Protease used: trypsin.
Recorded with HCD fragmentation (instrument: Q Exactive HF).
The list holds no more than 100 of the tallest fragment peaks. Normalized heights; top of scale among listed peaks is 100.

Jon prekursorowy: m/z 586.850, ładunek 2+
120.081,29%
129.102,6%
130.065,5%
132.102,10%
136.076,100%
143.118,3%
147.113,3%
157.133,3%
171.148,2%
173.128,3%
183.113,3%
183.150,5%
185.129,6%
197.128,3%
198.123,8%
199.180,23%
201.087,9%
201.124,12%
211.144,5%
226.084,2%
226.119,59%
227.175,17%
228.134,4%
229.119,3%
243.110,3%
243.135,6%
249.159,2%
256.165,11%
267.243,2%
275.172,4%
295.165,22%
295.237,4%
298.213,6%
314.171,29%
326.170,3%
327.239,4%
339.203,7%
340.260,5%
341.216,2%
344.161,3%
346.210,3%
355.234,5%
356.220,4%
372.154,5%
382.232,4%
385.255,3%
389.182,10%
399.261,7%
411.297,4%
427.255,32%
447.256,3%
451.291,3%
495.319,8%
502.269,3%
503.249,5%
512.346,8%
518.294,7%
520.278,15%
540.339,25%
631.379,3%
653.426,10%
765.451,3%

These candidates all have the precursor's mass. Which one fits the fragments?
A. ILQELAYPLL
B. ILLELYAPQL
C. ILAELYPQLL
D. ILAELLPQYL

D, namely ILAELLPQYL. Matched b and y fragment ions: 3 for A, 3 for B, 5 for C and 8 for D.

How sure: 99%
Annotated peaks: y1 (132.102), y2 (295.165), y4 (520.278), b2 (227.175), b3 (298.213), b4 (427.255), b5 (540.339), b6 (653.426), y4-18 (502.269), y4-17 (503.249), a2 (199.180), a4 (399.261), a5 (512.346), internal LA-28 (157.133), internal LP-28 (183.150), internal LA (185.129), internal PQ-28 (198.123), internal AE (201.087), internal LP (211.144), internal PQ (226.119), internal EL (243.135), internal LAE (314.171), internal LPQ (339.203), internal ELL (356.220), internal PQY (389.182), immonium Y (136.076)